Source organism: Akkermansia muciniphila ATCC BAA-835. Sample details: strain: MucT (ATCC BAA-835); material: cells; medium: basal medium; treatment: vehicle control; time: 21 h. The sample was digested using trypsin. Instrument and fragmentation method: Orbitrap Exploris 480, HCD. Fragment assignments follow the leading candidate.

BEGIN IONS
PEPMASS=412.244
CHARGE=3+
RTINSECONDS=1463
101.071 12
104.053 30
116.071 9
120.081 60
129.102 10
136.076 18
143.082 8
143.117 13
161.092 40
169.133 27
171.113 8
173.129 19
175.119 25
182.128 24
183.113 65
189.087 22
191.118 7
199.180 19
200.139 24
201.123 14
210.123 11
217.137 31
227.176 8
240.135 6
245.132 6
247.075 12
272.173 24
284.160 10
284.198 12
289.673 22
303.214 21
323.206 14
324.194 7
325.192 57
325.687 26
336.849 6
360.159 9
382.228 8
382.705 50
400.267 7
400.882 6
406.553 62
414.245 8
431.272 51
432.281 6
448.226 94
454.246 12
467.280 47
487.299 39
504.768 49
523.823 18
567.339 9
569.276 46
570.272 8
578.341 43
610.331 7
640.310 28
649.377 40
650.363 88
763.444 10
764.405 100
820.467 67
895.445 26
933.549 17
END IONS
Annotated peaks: 175.119 (y1 +R); 272.173 (y2 +P); 400.267 (y3 +K); 487.299 (y4 +S); 650.363 (y5 +Y); 325.687 (y5++); 763.444 (y6 +I); 382.228 (y6++); 820.467 (y7 +G); 933.549 (y8 +L); 467.280 (y8++); 523.823 (y9++ +L); 567.339 (y10++ +S); 189.087 (b2 +TS); 284.160 (b3-H2O); 161.092 (a2); 284.198 (LLG internal); 136.076 (imm Y)
Interpretation: TSLLGIYSKPR
Probability: 0.99
Modifications: none | Chemical formula: C56H95N15O16 | Calculated monoisotopic mass: 1233.7081 Da | Matched intensity: 29% | Bonds covered: 10 of 10 | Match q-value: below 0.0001 | Protein: beta-galactosidase (Amuc_0824, B2UQC2) | Position in protein: 355-365 | Neutral mass: 1233.710 Da | Order taken from the database: none
Probable co-eluting peptide: QVLMDAFQKR, 3+, precursor 412.56. Ions: 303.214 (y2); 431.272 (y3); 578.341 (y4); 649.377 (y5); 764.405 (y6); 895.445 (y7)